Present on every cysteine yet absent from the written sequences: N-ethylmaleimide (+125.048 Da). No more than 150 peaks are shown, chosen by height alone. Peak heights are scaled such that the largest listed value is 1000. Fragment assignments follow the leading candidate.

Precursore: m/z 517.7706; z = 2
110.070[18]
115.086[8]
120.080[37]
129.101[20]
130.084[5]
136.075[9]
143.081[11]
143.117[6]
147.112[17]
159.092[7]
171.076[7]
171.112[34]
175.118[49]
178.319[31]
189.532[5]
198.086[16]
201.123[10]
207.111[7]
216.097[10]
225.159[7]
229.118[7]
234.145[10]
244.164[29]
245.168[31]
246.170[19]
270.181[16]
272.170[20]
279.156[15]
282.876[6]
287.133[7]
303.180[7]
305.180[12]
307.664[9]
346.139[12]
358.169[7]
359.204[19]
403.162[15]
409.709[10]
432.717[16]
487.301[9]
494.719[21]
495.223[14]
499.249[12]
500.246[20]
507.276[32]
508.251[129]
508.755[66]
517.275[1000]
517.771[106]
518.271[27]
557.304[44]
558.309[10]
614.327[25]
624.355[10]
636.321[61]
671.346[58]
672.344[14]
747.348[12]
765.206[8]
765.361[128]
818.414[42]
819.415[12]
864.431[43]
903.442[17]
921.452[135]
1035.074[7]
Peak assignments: 129.101 = y(1)-H2O, 130.084 = y(1)-NH3, 143.117 = a(2), 147.112 = y(1), 171.112 = b(2), 234.145 = y(2), 270.181 = b(3), 305.180 = y(3), 432.717 = y(8)++, 507.276 = y(5), 517.771 = prec++, 518.271 = prec++ isotope, 636.321 = y(6), 747.348 = y(7)-H2O, 765.361 = y(7), 864.431 = y(8), 903.442 = y(9)-H2O, 921.452 = y(9)
Proposed peptide: LGVEETTASK
Match confidence: very high, 99%
Modified residues: none
Monoisotopic mass: 1033.5292 Da
Precursor mass error: -2.4 ppm
Intensity explained: 26%
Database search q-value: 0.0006
From protein: BY PROTMAP: gi|472583666|gb|EMS21290.1| protein of cyclin PHO80-like protein family [Rhodosporidium toruloides NP11] gi|647403290|emb|CDR49432.1| RHTO0S26e01640g1_1 [Rhodosporidium toruloides] (FGENESH: predicted gene_4.194, A0A0K3CD95)
Observed mass: 1033.527 Da

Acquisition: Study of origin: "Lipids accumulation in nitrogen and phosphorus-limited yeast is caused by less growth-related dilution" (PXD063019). Species listed for the study: Yarrowia lipolytica and Rhodotorula toruloides. Recorded for this sample: strain: IFO0880; material: cells; method: label-free data-dependent acquisition, Orbitrap Fusion Lumos. Peptides were generated by digestion with trypsin. These are HCD spectra.